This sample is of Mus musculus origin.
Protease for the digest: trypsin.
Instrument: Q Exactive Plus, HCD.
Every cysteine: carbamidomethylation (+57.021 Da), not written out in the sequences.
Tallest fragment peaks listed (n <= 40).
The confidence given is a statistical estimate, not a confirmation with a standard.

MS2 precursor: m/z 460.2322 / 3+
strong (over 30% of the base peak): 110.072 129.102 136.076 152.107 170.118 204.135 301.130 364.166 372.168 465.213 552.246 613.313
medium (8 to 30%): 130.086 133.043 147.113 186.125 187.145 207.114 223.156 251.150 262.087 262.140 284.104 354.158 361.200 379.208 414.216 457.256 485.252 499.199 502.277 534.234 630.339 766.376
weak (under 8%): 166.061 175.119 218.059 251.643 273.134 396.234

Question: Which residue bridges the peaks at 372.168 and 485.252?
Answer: gap=113.084; residue=leucine or isoleucine (L/I); residue mass=113.084

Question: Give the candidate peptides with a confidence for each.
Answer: {"AYHLQK[hydroxyisobutyryl]STCGK": "fairly confident"}

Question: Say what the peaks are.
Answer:
| m/z | ion |
|---|---|
| 110.072 | immonium H |
| 129.102 | y1-H2O+ |
| 130.086 | y1-NH3+ |
| 133.043 | immonium C(cam) |
| 136.076 | immonium Y |
| 147.113 | y1+ |
| 186.125 | y2-H2O+ |
| 204.135 | y2+ |
| 207.114 | a2+ |
| 218.059 | int. CG |
| 223.156 | int. HL-CO |
| 251.150 | int. HL |
| 262.087 | int. TC |
| 273.134 | int. YH-CO |
| 301.130 | int. YH |
| 354.158 | b3-H2O+ |
| 364.166 | y3+ |
| 372.168 | b3+ |
| 379.208 | int. HLQ |
| 414.216 | int. YHL |
| 457.256 | a4+ |
| 465.213 | y4+ |
| 485.252 | b4+ |
| 534.234 | y5-H2O+ |
| 552.246 | y5+ |
| 613.313 | b5+ |
| 766.376 | y6+ |

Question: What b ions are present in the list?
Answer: b3, b4 and b5.